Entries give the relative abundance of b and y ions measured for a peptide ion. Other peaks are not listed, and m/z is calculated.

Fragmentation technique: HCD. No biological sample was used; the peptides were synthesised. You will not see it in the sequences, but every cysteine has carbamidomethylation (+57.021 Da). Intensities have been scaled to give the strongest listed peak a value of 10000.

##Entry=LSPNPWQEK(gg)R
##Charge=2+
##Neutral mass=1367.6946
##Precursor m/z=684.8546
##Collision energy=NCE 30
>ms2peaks
1) 175.119:500 [y1]
2) 201.123:500 [b2]
3) 412.219:200 [b4]
4) 417.257:600 [y2]
5) 430.722:300 [y5++]
6) 479.249:6299 [y6++]
7) 536.270:1000 [y7++]
8) 546.299:900 [y3]
9) 584.797:8101 [y8++]
10) 628.313:1200 [y9++]
11) 674.358:1700 [y4]
12) 860.437:1000 [y5]
13) 957.490:10000 [y6]
14) 1071.533:900 [y7]
15) 1168.586:1100 [y8]

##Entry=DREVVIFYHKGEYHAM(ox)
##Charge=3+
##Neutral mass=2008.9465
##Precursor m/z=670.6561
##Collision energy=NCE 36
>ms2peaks
1) 166.053:8677 [y1]
2) 237.090:5420 [y2]
3) 272.135:1085 [b2]
4) 300.161:602 [b5++]
5) 356.703:723 [b6++]
6) 374.149:3132 [y3]
7) 401.178:1326 [b3]
8) 426.189:964 [y7++]
9) 430.237:844 [b7++]
10) 494.719:2651 [y8++]
11) 500.246:2891 [b4]
12) 537.213:1807 [y4]
13) 576.251:844 [y9++]
14) 580.298:1326 [b9++]
15) 599.315:8433 [b5]
16) 644.346:3374 [b10++]
17) 672.857:1687 [b11++]
18) 712.399:10000 [b6]
19) 723.277:4097 [y6]
20) 737.378:1927 [b12++]
21) 805.395:1205 [y13++]
22) 818.910:1205 [b13++]
23) 851.372:2410 [y7]
24) 859.467:8677 [b7]
25) 887.439:2169 [b14++]
26) 988.431:844 [y8]
27) 1022.531:6387 [b8]
28) 1159.589:1085 [b9]

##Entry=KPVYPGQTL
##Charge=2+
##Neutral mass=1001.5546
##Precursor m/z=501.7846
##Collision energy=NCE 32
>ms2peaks
1) 132.102:4399 [y1]
2) 226.155:1200 [b2]
3) 233.150:7500 [y2]
4) 293.173:600 [b5++]
5) 321.684:600 [b6++]
6) 325.223:3201 [b3]
7) 385.713:500 [b7++]
8) 436.237:600 [b8++]
9) 488.287:10000 [b4]
10) 515.282:2600 [y5]
11) 585.340:700 [b5]
12) 642.361:4299 [b6]
13) 678.346:800 [y6]
14) 770.420:9800 [b7]
15) 871.467:2600 [b8]

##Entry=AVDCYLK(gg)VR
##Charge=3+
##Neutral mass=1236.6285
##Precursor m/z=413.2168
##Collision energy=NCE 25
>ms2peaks
1) 171.113:3000 [b2]
2) 175.119:2600 [y1]
3) 258.666:400 [y3++]
4) 274.187:4800 [y2]
5) 286.140:500 [b3]
6) 315.208:400 [y4++]
7) 396.740:800 [y5++]
8) 446.170:500 [b4]
9) 476.755:2200 [y6++]
10) 516.325:10000 [y3]
11) 534.269:3501 [y7++]
12) 583.803:700 [y8++]
13) 609.234:500 [b5]
14) 629.409:6899 [y4]
15) 792.473:9102 [y5]
16) 952.503:600 [y6]
17) 1067.530:400 [y7]